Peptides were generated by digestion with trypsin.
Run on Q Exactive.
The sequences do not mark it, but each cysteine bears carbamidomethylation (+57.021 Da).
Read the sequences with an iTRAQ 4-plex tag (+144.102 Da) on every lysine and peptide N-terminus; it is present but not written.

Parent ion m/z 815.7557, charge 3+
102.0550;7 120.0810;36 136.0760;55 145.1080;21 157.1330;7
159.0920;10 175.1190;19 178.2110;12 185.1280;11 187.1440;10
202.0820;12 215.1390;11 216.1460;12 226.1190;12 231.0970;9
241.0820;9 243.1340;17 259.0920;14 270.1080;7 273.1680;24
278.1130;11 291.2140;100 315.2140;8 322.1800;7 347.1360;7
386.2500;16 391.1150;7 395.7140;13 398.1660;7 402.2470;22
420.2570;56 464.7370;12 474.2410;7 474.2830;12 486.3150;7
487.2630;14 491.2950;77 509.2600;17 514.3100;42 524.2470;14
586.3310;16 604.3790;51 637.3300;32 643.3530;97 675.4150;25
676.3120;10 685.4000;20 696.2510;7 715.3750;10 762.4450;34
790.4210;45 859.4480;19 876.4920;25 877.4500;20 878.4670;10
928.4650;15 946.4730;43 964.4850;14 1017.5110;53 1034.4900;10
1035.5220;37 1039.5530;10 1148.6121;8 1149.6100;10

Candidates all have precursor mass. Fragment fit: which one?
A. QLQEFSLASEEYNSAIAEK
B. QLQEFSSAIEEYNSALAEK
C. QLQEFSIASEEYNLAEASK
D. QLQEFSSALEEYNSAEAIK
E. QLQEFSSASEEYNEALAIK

It is B, QLQEFSSAIEEYNSALAEK.

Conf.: 90%
Peak annotations:
ion	m/z
Imm-E	102.0550
Imm-F	120.0810
Imm-Y	136.0760
tag ion	145.1080
AI-CO internal	157.1330
AI internal	185.1280
NS internal	202.0820
IE-CO internal	215.1390
EE-CO internal	231.0970
EE-H2O internal	241.0820
IE internal	243.1340
EE internal	259.0920
b1	273.1680
YN internal	278.1130
y1	291.2140
b2	386.2500
y2-H2O	402.2470
y2	420.2570
a3	486.3150
y3	491.2950
b3	514.3100
y4	604.3790
b4	643.3530
y5	675.4150
y6	762.4450
b5	790.4210
b6-H2O	859.4480
y7	876.4920
b6	877.4500
b7-H2O	946.4730
b7	964.4850
b8-H2O	1017.5110
b8	1035.5220
y8	1039.5530
b9	1148.6121
b9+i	1149.6100